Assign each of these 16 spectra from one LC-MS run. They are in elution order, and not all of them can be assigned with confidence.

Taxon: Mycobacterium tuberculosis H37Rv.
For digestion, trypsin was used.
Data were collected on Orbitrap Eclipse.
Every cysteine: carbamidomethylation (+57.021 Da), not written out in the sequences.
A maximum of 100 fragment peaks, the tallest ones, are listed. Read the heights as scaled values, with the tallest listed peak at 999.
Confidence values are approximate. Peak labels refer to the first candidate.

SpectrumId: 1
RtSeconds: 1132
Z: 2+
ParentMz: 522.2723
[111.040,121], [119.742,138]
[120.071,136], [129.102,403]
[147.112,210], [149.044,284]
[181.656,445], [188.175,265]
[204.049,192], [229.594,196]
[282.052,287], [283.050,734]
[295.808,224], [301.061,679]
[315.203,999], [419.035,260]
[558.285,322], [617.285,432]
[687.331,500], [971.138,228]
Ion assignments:
y1-H2O: 129.102
y1: 147.112
y3: 315.203
y6: 558.285
y7: 687.331
Assignment: IDKEGADPAK
Conf.: 90%
Precursor mass error: +0.5 ppm; Share of listed intensity explained: 35%; Organism: Mycobacterium tuberculosis; Order taken from the database: I1-K3, G5-D7, P8-A9

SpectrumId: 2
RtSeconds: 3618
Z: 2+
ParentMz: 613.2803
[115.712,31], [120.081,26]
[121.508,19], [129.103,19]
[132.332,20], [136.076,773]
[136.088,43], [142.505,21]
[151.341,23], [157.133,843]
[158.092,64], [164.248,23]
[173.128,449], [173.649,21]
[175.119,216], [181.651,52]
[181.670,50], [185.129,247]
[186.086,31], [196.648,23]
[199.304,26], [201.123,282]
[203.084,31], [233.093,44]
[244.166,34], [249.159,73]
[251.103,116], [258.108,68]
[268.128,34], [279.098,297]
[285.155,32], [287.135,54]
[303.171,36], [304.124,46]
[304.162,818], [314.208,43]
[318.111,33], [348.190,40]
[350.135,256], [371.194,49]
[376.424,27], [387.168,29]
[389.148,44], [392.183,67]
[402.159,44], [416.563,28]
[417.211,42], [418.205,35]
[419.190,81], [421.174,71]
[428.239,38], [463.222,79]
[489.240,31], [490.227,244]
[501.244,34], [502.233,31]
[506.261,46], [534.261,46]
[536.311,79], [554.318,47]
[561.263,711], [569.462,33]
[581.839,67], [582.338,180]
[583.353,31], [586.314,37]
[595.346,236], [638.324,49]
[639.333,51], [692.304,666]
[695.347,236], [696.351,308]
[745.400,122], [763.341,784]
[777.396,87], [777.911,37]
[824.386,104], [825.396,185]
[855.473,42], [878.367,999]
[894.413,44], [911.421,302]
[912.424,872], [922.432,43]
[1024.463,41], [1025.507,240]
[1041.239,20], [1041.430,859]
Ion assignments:
Imm-Y: 136.076
a2: 157.133
y1-NH3: 158.092
y1: 175.119
b2: 185.129
int AM: 203.084
int YD-CO: 251.103
int AAD: 258.108
int YD: 279.098
y2-NH3: 287.135
y2: 304.162
int DAM: 318.111
b3: 348.190
int YDA: 350.135
int DAMA: 389.148
int LYD: 392.183
y3-NH3: 402.159
y3: 419.190
b4: 463.222
y4: 490.227
a5: 506.261
b5: 534.261
y5: 561.263
y6: 692.304
y7: 763.341
y8: 878.367
y9: 1041.430
Assignment: ALYDAMAADER
Conf.: 99%
Precursor mass error: +1.3 ppm; Share of listed intensity explained: 61%; Organism: Mycobacterium tuberculosis; Order taken from the database: A1-L2
Probably co-isolated: SLISEGGGVYSR (2+), giving b2 201.123, b3 314.208, y6 638.324, y7 695.347, y8 824.386, y9 911.421

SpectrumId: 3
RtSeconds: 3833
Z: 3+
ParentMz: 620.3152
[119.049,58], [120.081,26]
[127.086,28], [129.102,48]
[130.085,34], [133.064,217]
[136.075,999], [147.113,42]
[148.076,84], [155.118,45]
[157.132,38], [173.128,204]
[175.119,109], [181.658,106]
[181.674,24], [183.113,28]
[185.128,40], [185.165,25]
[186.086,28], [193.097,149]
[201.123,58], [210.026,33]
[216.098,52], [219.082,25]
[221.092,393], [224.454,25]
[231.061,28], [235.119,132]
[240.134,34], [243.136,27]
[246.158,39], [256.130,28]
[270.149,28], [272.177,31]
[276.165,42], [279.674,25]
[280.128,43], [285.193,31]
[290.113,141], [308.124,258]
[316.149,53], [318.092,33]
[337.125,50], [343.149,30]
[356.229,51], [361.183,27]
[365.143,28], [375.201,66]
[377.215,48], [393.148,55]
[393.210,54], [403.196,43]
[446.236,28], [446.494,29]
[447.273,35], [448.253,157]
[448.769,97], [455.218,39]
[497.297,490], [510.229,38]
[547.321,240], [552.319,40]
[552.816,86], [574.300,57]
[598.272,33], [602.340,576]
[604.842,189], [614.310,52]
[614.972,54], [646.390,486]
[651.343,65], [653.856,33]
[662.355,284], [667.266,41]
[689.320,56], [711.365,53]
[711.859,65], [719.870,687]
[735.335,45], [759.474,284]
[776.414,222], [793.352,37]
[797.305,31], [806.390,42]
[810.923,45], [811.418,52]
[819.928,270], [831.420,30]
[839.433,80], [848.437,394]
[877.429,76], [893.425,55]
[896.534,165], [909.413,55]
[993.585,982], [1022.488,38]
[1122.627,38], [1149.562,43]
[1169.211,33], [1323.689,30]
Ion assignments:
Imm-Y: 136.075
int SL-CO: 173.128
y1: 175.119
int SL-H2O: 183.113
a2: 193.097
int SL: 201.123
int SQ: 216.098
b2: 221.092
int DD: 231.061
int PH: 235.119
y2: 276.165
a3: 280.128
b3-H2O: 290.113
b3: 308.124
int SLD: 316.149
int DDS: 318.092
y3: 377.215
b4-H2O: 403.196
int PHIV: 447.273
y4: 448.253
y8++: 448.769
y9++: 497.297
y5: 547.321
y10-H2O++: 552.319
y10-NH3++: 552.816
b11-H2O++: 598.272
y11++: 604.842
parent-H2O+++: 614.310
y6: 646.390
y12++: 662.355
y13++: 719.870
y7: 759.474
y14++: 776.414
y15-H2O++: 810.923
y15-NH3++: 811.418
y15++: 819.928
y16-H2O++: 839.433
y16++: 848.437
y8: 896.534
y9: 993.585
Assignment: YGSLDDSQPHIVVATTR
Conf.: 99%
Precursor mass error: +0.9 ppm; Share of listed intensity explained: 72%; Organism: Mycobacterium tuberculosis; Order taken from the database: S7-Q8

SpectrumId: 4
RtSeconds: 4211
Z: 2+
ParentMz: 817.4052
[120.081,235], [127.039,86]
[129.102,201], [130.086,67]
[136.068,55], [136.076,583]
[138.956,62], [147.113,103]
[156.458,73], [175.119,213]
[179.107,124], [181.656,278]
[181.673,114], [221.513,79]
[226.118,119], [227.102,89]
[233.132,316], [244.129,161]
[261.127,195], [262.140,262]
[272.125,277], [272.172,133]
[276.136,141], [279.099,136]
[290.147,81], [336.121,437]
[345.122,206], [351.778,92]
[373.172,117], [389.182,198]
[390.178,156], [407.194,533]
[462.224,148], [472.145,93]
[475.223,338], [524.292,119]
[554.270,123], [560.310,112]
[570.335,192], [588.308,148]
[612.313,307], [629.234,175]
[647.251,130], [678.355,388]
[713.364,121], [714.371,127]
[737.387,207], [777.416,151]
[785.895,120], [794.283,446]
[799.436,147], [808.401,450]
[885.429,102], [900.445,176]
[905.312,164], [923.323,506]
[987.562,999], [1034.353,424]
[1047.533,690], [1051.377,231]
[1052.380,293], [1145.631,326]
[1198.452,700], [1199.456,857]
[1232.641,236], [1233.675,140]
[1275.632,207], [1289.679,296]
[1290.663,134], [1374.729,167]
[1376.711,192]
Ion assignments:
Imm-Y: 136.076
y1: 175.119
y2: 272.172
b3: 345.122
int VSYG: 407.194
int PLVSY: 560.310
b7-H2O: 629.234
b7: 647.251
y6: 678.355
y15++: 737.387
y7: 777.416
parent-H2O++: 808.401
y9: 987.562
y11: 1145.631
y13: 1289.679
y14: 1376.711
Assignment: CPSGSGTPLVSYGVPR
Conf.: 99%
Precursor mass error: +1.7 ppm; Share of listed intensity explained: 30%; Organism: Mycobacterium tuberculosis; Order taken from the database: G4-S5, G6-T7, P8-L9, S11-V14

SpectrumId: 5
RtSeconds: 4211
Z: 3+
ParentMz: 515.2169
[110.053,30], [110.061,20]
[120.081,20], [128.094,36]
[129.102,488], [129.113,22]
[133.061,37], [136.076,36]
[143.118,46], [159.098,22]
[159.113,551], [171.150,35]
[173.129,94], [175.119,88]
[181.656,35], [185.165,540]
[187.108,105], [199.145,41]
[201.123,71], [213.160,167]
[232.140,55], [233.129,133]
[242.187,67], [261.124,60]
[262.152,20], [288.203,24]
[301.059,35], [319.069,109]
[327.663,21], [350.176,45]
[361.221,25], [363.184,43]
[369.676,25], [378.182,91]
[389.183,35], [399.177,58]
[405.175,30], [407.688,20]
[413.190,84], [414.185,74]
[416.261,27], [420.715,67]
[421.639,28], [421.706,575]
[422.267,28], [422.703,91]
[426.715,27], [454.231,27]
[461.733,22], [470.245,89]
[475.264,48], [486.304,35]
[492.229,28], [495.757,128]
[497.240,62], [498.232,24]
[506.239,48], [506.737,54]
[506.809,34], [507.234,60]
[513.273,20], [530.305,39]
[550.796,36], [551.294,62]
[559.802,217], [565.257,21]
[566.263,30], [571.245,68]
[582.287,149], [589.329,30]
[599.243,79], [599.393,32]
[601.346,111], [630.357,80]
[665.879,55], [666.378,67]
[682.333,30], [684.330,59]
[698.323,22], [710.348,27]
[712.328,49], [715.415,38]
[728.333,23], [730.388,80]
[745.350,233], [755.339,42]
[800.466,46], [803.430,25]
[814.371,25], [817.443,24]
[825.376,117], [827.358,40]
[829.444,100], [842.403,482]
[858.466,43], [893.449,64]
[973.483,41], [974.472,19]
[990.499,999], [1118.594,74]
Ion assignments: -
Assignment: no confident match
Some peaks fit a peptide that may have been co-isolated: LVVIKPYEANQLR (3+), giving y1 175.119, b2 213.160, y2 288.203, y3 416.261, y4 530.305, y6 730.388, y7 893.449, y8 990.499, y9 1118.594

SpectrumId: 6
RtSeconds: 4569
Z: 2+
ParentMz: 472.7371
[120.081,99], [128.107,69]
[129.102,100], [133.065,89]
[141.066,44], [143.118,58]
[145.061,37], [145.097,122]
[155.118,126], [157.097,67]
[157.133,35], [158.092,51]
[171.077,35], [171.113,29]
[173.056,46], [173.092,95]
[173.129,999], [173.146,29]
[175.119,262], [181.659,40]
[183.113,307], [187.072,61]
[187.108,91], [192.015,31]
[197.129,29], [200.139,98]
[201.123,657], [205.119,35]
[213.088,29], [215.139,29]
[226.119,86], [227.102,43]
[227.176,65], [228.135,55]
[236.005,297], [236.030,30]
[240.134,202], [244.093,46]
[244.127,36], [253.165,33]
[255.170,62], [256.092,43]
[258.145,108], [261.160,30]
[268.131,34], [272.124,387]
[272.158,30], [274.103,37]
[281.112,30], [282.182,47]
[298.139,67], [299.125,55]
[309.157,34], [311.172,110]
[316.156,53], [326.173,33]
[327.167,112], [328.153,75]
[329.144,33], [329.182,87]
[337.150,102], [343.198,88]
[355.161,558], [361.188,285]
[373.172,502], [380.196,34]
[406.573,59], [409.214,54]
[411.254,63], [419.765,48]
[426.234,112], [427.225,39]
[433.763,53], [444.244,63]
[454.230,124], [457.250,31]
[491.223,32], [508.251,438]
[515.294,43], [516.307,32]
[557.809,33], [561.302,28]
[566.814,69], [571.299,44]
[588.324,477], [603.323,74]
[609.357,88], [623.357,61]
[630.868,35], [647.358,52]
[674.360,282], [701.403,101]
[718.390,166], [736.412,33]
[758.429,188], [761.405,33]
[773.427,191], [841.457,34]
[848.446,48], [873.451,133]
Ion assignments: -
Assignment: no confident match

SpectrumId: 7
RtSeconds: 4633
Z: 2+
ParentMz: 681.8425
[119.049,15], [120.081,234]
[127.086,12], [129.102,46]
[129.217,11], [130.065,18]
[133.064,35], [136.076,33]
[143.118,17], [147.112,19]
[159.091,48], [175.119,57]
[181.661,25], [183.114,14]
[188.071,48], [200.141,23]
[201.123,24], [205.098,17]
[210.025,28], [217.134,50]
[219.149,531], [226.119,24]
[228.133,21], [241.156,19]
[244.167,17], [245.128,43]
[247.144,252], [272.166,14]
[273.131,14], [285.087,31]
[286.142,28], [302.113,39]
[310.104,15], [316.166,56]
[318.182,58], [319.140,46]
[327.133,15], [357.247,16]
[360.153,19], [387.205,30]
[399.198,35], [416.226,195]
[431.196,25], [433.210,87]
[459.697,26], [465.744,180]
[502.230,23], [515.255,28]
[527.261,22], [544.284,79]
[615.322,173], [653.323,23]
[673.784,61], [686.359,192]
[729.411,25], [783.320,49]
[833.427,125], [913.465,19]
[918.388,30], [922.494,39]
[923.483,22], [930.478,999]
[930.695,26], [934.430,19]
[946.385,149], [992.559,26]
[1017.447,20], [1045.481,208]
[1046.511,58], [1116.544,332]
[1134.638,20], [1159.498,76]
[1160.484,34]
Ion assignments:
Imm-F: 120.081
y1: 175.119
int PF-CO: 217.134
a2: 219.149
int QP: 226.119
int PF: 245.128
b2: 247.144
int VAD: 286.142
int PFA: 316.166
b3: 318.182
int DPF: 360.153
int PFAA: 387.205
y4-NH3: 399.198
y4: 416.226
int ADPF: 431.196
b4: 433.210
y9++: 465.744
y5-NH3: 527.261
y5: 544.284
y6: 615.322
y7: 686.359
y8: 833.427
y9: 930.478
y11: 1116.544
Assignment: FVADPFAAQPGSR
Conf.: 99%
Precursor mass error: -1.7 ppm; Share of listed intensity explained: 70%; Organism: Mycobacterium tuberculosis; Order taken from the database: F1-V2, P10-S12

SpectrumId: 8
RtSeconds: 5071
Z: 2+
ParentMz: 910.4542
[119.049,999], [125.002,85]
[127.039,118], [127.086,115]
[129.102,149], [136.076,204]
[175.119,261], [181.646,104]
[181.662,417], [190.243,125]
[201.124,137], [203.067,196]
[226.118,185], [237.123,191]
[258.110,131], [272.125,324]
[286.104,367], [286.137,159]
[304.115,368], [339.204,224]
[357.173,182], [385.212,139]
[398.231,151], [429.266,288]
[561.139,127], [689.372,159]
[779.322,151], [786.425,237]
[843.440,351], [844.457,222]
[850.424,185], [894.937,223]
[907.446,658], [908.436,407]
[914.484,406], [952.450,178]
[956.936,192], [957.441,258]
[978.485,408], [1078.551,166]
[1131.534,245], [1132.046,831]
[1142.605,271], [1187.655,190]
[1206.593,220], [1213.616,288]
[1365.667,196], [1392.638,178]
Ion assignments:
y1: 175.119
b3: 272.125
b4: 385.212
y6-CH4SO: 689.372
y7-CH4SO: 786.425
y7: 850.424
y8: 907.446
y9-CH4SO: 914.484
y9: 978.485
y11-CH4SO: 1142.605
y11: 1206.593
Assignment: VDGIASAEVAGPGFINM[+15.9949]R
Conf.: 90%
Precursor mass error: +0.2 ppm; Share of listed intensity explained: 26%; Organism: Mycobacterium tuberculosis; Order taken from the database: V1-G3, A5-A7, E8-V9, P12-M17

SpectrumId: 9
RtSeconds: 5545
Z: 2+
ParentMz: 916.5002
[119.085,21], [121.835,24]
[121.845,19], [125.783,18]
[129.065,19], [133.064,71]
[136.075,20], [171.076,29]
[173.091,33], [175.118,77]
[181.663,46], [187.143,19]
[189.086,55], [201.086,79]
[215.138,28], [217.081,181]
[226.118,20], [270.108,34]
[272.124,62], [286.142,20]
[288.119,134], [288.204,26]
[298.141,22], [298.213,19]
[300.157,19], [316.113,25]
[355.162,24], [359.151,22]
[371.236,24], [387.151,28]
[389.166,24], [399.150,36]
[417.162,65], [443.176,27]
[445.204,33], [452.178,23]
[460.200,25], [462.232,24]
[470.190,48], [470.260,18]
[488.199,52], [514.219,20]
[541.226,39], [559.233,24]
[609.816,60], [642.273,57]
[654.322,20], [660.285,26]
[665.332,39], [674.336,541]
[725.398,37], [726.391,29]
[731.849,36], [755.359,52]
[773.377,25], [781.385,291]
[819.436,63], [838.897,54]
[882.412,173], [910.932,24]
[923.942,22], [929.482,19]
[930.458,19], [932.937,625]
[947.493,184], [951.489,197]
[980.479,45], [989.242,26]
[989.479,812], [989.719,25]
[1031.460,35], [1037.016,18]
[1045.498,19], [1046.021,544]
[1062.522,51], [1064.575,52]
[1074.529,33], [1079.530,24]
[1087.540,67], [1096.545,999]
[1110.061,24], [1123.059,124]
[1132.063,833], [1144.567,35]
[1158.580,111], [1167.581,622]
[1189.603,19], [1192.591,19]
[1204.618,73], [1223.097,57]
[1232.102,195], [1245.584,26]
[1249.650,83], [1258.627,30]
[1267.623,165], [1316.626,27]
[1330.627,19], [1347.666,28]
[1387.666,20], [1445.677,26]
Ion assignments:
y1: 175.118
b3: 298.213
y3: 371.236
y6: 725.398
y8: 951.489
y9: 1064.575
y11: 1249.650
Assignment: ALLADVGQLPEPEQPVR
Conf.: 90%
Precursor mass error: +1.0 ppm; Share of listed intensity explained: 5%; Organism: Mycobacterium tuberculosis; Order taken from the database: A1-L3, A4-V6, G7-Q8, P10-E11, P12-Q14, P15-V16
Probably co-isolated: TDAEAATLITSDVDERDQPFITGER (3+), giving b2 217.081, b3 288.119, b4 417.162, y4 462.232, b5 488.199, b6 559.233, b7 660.285, y7 819.436, y8 947.493, y9 1062.522, b11 1074.529, y11 1347.666

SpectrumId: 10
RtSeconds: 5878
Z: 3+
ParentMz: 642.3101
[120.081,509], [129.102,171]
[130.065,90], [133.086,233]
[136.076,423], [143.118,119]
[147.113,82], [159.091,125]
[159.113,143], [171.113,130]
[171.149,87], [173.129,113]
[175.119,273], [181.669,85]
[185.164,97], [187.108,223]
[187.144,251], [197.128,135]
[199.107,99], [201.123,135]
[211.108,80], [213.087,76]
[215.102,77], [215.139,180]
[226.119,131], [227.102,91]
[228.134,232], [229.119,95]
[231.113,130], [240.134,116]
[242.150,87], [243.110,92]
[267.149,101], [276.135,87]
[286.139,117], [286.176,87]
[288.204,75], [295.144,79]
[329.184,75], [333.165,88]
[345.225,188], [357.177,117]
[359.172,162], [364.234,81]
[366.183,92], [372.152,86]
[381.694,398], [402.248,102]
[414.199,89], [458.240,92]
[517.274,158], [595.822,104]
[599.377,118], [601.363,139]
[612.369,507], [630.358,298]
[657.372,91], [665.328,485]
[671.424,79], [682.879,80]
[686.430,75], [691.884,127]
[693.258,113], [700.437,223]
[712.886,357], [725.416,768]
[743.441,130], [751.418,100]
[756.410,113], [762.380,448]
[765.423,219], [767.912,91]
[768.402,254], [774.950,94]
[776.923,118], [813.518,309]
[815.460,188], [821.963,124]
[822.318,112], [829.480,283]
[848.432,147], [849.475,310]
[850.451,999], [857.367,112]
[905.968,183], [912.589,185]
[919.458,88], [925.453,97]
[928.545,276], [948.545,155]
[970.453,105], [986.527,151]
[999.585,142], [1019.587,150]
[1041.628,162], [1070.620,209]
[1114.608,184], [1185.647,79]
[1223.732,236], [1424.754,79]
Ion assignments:
Imm-W: 159.091
y1: 175.119
y3: 402.248
y4: 517.274
y5: 630.358
y6: 743.441
b7-H2O: 822.318
y8: 986.527
Assignment: HADDQWSVDQLIDINR
Conf.: 90%
Precursor mass error: +0.5 ppm; Share of listed intensity explained: 8%; Organism: Mycobacterium tuberculosis; Order taken from the database: H1-V8, D9-Q10, I14-N15
Probably co-isolated: NGAEVLVLDVVR (2+), giving b3 243.110, b4 372.152, y6 700.437, y7 813.518, y8 912.589, y9 1041.628

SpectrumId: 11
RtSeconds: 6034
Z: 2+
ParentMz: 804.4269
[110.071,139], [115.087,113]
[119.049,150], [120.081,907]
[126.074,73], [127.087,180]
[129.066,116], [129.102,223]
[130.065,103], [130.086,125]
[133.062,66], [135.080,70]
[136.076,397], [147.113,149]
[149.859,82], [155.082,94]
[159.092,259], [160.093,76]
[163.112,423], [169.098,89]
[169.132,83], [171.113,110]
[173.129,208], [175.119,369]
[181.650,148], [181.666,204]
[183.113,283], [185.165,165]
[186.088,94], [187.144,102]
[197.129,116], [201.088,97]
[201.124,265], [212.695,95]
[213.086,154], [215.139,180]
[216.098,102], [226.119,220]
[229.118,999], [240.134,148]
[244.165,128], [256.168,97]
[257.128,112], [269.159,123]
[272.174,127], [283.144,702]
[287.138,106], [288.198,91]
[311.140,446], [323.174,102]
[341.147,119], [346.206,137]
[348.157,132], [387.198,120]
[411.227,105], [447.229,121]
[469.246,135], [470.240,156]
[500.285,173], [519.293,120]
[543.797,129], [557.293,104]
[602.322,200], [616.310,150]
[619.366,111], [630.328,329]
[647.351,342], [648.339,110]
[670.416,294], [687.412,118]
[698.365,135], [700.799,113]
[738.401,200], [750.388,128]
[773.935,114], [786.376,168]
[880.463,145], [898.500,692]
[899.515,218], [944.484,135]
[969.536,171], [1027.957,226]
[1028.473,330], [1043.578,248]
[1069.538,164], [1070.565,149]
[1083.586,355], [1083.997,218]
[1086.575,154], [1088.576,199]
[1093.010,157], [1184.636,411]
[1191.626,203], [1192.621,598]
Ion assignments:
Imm-F: 120.081
y1-H2O: 129.102
y1-NH3: 130.086
Imm-Y: 136.076
y1: 147.113
int GGA: 186.088
int TGG: 216.098
int GAP: 226.119
a2: 283.144
int TGGA: 287.138
b2: 311.140
int PEAL: 411.227
y6: 670.416
y8: 898.500
y9: 969.536
y11: 1083.586
y12: 1184.636
Assignment: YFITGGAPMPEALIK
Conf.: 99%
Precursor mass error: -2.3 ppm; Share of listed intensity explained: 29%; Organism: Mycobacterium tuberculosis; Order taken from the database: Y1-F2, P8-M9, P10-I14

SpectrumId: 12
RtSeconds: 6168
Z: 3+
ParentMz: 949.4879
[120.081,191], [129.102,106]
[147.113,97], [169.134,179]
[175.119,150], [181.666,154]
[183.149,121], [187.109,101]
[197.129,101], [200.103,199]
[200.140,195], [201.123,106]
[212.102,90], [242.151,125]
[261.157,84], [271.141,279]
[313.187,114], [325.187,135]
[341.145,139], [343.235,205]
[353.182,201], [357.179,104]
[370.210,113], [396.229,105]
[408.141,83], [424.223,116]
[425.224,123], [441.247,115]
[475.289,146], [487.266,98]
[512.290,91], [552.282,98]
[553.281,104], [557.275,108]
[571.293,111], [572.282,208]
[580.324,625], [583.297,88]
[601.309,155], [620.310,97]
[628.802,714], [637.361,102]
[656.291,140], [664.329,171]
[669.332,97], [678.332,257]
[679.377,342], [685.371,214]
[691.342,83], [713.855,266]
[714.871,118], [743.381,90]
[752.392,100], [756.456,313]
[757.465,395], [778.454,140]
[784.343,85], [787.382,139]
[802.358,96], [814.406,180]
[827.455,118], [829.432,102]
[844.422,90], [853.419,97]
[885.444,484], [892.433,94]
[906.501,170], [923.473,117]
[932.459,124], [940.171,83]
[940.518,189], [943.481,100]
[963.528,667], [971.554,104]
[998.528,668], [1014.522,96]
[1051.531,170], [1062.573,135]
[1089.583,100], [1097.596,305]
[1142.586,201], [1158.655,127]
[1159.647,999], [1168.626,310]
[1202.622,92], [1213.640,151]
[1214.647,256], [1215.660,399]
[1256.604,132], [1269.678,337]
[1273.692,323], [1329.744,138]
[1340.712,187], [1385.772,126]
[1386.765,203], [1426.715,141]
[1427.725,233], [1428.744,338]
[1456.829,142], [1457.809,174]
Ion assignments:
Imm-F: 120.081
y1-H2O: 129.102
y1: 147.113
int PNE: 341.145
b10++: 571.293
y11++: 580.324
b5-H2O: 583.297
b5: 601.309
b11++: 628.802
y12++: 637.361
int PNETVD: 656.291
b12-H2O++: 669.332
b12++: 678.332
y6: 679.377
b13++: 713.855
y7: 778.454
b14++: 787.382
b15++: 844.422
y8: 906.501
parent-H2O+++: 943.481
y9: 963.528
y10: 1062.573
y11: 1159.647
b11: 1256.604
y12: 1273.692
b13: 1426.715
b13 iso1: 1427.725
Assignment: ATHKYPNETVDVAFNPVGQVVGQFTK
Conf.: 99%
Precursor mass error: +0.7 ppm; Share of listed intensity explained: 36%; Organism: Mycobacterium tuberculosis; Order taken from the database: A1-Y5, P6-V10, V21-T25
Probably co-isolated: DLSNEATAVIAEIGENPR (2+), giving y1 175.119, y5 572.282, b8 802.358, y7 814.406, y8 885.444, y9 998.528, y10 1097.596, y12 1269.678, y13 1340.712

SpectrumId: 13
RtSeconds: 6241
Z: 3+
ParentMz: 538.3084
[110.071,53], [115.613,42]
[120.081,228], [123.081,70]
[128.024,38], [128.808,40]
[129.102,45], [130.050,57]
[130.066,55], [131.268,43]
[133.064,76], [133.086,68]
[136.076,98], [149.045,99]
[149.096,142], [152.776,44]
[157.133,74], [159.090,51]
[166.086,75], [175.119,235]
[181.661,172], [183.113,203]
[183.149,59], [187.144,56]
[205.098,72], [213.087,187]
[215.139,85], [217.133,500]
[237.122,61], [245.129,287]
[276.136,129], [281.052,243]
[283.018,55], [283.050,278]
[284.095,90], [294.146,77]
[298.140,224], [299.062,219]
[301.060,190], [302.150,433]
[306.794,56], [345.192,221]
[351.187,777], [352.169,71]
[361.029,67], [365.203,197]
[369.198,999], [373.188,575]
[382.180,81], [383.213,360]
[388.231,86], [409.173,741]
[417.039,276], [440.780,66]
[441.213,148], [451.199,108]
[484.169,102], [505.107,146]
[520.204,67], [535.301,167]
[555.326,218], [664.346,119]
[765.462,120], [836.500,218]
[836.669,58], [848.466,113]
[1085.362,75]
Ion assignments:
Imm-F: 120.081
y1: 175.119
y4: 388.231
y5: 535.301
b5: 555.326
y6: 664.346
b7: 765.462
b8: 836.500
y8: 848.466
Assignment: RLDGIPLAIEFAAAR
Conf.: 85%
Alternatives: another sequence or form (15%)
Precursor mass error: -3.9 ppm; Share of listed intensity explained: 13%; Organism: Mycobacterium tuberculosis; Order taken from the database: R1-I5, P6-L7

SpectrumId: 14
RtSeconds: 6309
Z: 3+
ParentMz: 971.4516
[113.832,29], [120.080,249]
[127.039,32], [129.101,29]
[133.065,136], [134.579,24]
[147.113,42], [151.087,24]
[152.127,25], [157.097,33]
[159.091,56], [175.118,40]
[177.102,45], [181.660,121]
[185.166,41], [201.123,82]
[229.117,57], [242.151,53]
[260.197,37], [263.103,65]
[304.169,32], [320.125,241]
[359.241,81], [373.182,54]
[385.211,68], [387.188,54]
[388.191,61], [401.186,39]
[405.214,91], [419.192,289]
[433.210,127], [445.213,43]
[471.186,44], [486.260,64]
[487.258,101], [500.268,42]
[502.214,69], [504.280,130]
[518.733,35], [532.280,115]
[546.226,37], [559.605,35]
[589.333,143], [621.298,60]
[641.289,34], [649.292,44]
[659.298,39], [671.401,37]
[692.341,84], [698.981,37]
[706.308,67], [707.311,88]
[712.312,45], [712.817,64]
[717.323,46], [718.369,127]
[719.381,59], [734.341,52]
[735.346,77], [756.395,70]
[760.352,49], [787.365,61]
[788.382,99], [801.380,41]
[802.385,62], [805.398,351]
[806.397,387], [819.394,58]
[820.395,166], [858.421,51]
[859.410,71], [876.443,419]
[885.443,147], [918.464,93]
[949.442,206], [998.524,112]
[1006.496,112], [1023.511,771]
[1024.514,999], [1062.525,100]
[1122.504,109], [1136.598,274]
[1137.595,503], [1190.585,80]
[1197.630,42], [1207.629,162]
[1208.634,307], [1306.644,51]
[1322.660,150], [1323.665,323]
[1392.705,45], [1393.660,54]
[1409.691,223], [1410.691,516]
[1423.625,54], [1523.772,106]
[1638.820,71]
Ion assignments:
Imm-W: 159.091
y1: 175.118
b2: 242.151
y3: 359.241
b7++: 433.210
y5: 621.298
y6: 692.341
b12++: 712.312
b12++ iso1: 712.817
b13-NH3++: 760.352
y7-H2O: 802.385
y7: 820.395
y8-CH4SO: 885.443
y8: 949.442
y9-CH4SO: 998.524
y9: 1062.525
b10: 1122.504
y10: 1190.585
y11-CH4SO: 1197.630
b12: 1423.625
Assignment: LQEELDHADAWDLDAQLEQAM[+15.9949]DALR
Conf.: 90%
Precursor mass error: +1.2 ppm; Share of listed intensity explained: 15%; Organism: Mycobacterium tuberculosis; Order taken from the database: L1-Q2, E3-H7, A8-A10, W11-D12, L13-A15, M21-D22, A23-L24

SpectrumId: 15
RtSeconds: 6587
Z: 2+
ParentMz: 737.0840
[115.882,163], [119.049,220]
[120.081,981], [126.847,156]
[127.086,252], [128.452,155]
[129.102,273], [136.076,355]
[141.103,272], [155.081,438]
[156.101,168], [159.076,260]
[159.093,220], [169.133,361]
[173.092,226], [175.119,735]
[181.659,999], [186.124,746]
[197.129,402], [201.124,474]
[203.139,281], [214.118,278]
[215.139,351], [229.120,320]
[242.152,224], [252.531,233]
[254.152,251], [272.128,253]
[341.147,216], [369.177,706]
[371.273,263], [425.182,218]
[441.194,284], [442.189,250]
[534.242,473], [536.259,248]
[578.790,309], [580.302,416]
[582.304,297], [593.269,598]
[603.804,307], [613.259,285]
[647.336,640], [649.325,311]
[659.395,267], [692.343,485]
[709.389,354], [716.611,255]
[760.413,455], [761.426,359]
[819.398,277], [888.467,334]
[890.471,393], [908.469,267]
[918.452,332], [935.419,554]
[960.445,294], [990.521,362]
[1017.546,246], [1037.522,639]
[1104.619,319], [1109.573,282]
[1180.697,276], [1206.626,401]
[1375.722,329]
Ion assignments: -
Assignment: unknown

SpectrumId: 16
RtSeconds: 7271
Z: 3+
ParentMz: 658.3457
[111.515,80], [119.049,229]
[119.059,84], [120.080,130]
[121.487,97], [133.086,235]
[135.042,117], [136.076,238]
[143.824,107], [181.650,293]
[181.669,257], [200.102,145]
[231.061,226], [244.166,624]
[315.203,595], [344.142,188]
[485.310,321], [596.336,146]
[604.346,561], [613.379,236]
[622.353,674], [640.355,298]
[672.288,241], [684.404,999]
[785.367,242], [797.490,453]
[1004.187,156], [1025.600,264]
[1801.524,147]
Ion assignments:
Imm-Y: 136.076
int AQ: 200.102
b2: 231.061
y2: 244.166
y3: 315.203
b3: 344.142
y5: 485.310
y6-NH3: 596.336
b7: 672.288
y7: 684.404
b8: 785.367
y8: 797.490
y10: 1025.600
Assignment: DDLEAGALYDLLAQAVAPK
Conf.: 99%
Precursor mass error: -0.0 ppm; Share of listed intensity explained: 56%; Organism: Mycobacterium tuberculosis; Order taken from the database: E4-A7, D10-L11, A13-Q14, A15-V16, P18-K19